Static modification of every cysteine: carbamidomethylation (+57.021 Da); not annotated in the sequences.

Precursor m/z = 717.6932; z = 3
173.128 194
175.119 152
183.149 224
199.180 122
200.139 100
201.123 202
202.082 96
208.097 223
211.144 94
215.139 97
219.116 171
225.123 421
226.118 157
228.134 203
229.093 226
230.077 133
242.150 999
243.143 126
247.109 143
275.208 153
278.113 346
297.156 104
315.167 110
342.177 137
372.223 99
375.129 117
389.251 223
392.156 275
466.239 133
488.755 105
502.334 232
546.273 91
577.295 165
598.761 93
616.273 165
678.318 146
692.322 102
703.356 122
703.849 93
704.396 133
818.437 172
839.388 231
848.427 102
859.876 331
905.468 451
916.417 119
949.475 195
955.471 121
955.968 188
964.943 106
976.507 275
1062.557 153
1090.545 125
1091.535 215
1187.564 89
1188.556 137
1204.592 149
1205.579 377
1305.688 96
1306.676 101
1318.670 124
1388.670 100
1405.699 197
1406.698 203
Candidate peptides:
  LQYNNLSINN(deam)ASNSDINKK [0.95]
  LQYNNLSIN(deam)NASNSDINKK [0.05]
PTMs: deamidation on N10 | Elemental formula: C90H147N27O34 | Error: -1.2 ppm | Explained intensity: 65% | Protein: Exported protein, putative phage protein (VSAL_I1922, B6EGM7) | Protein positions: 556-574 | Species: Aliivibrio salmonicida
Peak assignments (best match):
173.128 194 int(LS-CO)
175.119 152 unassigned
183.149 224 unassigned
199.180 122 unassigned
200.139 100 int(NL-CO)
201.123 202 int(LS)
202.082 96 int(SN)
208.097 223 unassigned
211.144 94 unassigned
215.139 97 unassigned
219.116 171 unassigned
225.123 421 b2-NH3
226.118 157 unassigned
228.134 203 int(NL)
229.093 226 int(NN)
230.077 133 int(NN(deam))
242.150 999 b2
243.143 126 unassigned
247.109 143 unassigned
275.208 153 y2
278.113 346 int(YN)
297.156 104 int(NLS-H2O)
315.167 110 int(NLS)
342.177 137 int(NNL)
372.223 99 y3-NH3
375.129 117 unassigned
389.251 223 y3
392.156 275 int(YNN)
466.239 133 unassigned
488.755 105 y9++
502.334 232 y4
546.273 91 y10++
577.295 165 unassigned
598.761 93 unassigned
616.273 165 b5-NH3
678.318 146 unassigned
692.322 102 unassigned
703.356 122 y13++
703.849 93 unassigned
704.396 133 y6
818.437 172 y7
839.388 231 unassigned
848.427 102 unassigned
859.876 331 unassigned
905.468 451 y8
916.417 119 unassigned
949.475 195 unassigned
955.471 121 y17++
955.968 188 y17++ 13C
964.943 106 unassigned
976.507 275 y9
1062.557 153 unassigned
1090.545 125 unassigned
1091.535 215 y10
1187.564 89 y11-H2O
1188.556 137 y11-NH3
1204.592 149 unassigned
1205.579 377 y11
1305.688 96 unassigned
1306.676 101 unassigned
1318.670 124 y12
1388.670 100 y13-NH3
1405.699 197 y13
1406.698 203 y13 13C

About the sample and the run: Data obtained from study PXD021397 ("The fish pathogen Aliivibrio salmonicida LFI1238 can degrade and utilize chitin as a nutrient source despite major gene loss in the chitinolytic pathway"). Species of origin: Aliivibrio salmonicida LFI1238. Conditions of this sample: strain: LFI1238; medium: minimal medium with 1% beta-chitin as sole carbon source; time: mid-exponential phase. Protease for the digest: trypsin. Recorded with HCD fragmentation (instrument: Q Exactive).